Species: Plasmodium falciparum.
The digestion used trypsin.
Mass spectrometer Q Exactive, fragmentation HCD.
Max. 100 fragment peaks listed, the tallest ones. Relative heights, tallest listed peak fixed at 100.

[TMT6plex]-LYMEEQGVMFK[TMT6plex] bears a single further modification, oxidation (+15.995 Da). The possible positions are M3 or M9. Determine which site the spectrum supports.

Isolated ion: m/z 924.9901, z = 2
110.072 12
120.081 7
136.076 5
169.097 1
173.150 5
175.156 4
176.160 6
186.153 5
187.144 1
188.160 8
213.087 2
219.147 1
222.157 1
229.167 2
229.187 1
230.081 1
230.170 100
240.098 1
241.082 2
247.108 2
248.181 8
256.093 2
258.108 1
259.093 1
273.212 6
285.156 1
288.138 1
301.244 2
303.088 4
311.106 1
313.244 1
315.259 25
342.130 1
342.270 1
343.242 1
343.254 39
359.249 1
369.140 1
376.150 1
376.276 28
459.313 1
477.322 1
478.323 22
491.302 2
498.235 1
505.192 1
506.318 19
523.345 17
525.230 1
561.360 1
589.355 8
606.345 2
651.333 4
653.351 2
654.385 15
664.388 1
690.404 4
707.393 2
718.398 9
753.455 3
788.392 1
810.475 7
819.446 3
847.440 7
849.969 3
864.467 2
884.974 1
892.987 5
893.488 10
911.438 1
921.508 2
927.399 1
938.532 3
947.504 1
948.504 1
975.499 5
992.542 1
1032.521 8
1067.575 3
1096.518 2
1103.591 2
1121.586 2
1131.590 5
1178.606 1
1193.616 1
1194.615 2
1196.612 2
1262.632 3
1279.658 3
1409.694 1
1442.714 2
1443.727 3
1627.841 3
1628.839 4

Placement on M3 fits y3 at 654.385, y4 at 753.455 and y5 at 810.475; placement on M9 does not. Site = M3; peptide = [TMT6plex]-LYM[Oxidation]EEQGVMFK[TMT6plex].

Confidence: 99%
Peak identities: whole tag (230.170); b1 (343.254); y1 (376.276); a1 (315.259); a2 (478.323); b2 (506.318); y2 (523.345); y3 (654.385); precursor-CH4SO 2+ M+1 (893.488); b4-CH4SO (718.398); b7-CH4SO (1032.521); b3-CH4SO (589.355); y5 (810.475); b5-CH4SO (847.440); F immonium (120.081); b8-CH4SO (1131.590); Y immonium (136.076); b6-CH4SO (975.499); precursor-CH4SO 2+ (892.987); y4 (753.455); y7 (1067.575); y6 (938.532); y9-CH4SO (1279.658); b9-CH4SO (1262.632); y10-CH4SO M+1 (1443.727); y8 (1196.612); y10-CH4SO (1442.714); b3 (653.351); y6-NH3 (921.508); b7 (1096.518); int(EE-H2O) (241.082); y8-H2O (1178.606); int(QGV) (285.156); int(EQ-H2O) (240.098); b5 (911.438); y1-NH3 (359.249); int(EE) (259.093); b10-CH4SO (1409.694); int(YM[Oxidation]) (311.106); int(EQ) (258.108); int(GVM) (288.138)